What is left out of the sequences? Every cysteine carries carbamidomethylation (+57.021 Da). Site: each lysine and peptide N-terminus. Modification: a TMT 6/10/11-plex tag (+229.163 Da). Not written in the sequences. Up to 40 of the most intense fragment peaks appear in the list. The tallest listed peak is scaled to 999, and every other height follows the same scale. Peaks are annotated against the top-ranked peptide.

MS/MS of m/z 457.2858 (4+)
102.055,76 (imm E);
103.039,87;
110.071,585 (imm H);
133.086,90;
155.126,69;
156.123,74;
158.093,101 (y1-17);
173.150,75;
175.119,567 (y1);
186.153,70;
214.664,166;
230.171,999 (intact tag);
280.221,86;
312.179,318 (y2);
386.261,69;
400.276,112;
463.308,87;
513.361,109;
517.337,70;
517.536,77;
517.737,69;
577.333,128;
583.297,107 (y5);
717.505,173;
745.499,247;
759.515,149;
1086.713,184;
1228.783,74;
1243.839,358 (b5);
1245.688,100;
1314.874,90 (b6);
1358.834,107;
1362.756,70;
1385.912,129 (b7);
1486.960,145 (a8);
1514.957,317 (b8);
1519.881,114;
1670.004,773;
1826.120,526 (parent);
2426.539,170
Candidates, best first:
1. KALKDAAEHR: 99%
Modified residues: only the fixed ones
Theoretical neutral mass: 1825.1143 Da
Share of listed intensity explained: 55%
Bonds covered: 5 of 9
Order not fixed by the main ion series: K1-D5

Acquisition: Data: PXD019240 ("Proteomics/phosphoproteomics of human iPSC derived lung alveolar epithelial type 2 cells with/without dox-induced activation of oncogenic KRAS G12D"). The sample comes from Homo sapiens. Sample details: strain: iPSC line with NKX2-1 GFP and SFTPC tdTomato reporters; material: iPSC-derived alveolar epithelial type 2 cells; genotype: doxycycline-inducible KRAS G12D in AAVS1; extract: whole proteome; tmt mix: doxycycline vs vehicle. Digestion was done with trypsin. Spectra were acquired on Q Exactive HF-X. The peak lists were processed by MaxQuant, which moves fragments of known charge to their 1+ m/z.